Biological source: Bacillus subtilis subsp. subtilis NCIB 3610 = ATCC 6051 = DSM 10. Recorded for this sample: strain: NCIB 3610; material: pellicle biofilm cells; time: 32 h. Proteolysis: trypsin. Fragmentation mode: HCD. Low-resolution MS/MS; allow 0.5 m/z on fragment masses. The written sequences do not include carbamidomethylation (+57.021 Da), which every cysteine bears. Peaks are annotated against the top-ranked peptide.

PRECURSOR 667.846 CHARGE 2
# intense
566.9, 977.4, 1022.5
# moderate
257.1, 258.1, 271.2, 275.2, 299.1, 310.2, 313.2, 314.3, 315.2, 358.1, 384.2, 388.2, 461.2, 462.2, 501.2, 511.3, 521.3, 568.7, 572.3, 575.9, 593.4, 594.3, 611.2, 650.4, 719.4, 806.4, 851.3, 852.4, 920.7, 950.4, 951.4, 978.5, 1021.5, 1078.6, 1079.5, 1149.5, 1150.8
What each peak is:
388.2: y4
572.3: y6 +AI
719.4: y7 +F
806.4: y8 +S
461.2: y9++ +N
977.4: y10 +G
1078.6: y11 +T
1149.5: y12 +A
257.1: b3 +ANA
358.1: b4 +T
299.1: y3-H2O
511.3: b6-H2O
501.2: a6 or y5
978.5: y10 M+1
1079.5: y11 M+1
Likeliest peptide: ANATGNSFAIAAAR
Confidence in the match: 99%
Monoisotopic mass: 1333.6739 Da
Share of listed intensity explained: 37%
Backbone bonds with an ion: 8 of 13
Organism: Bacillus subtilis
Observed mass: 1333.677 Da
Order taken from the database: A1-N2, A9-I10, A11-R14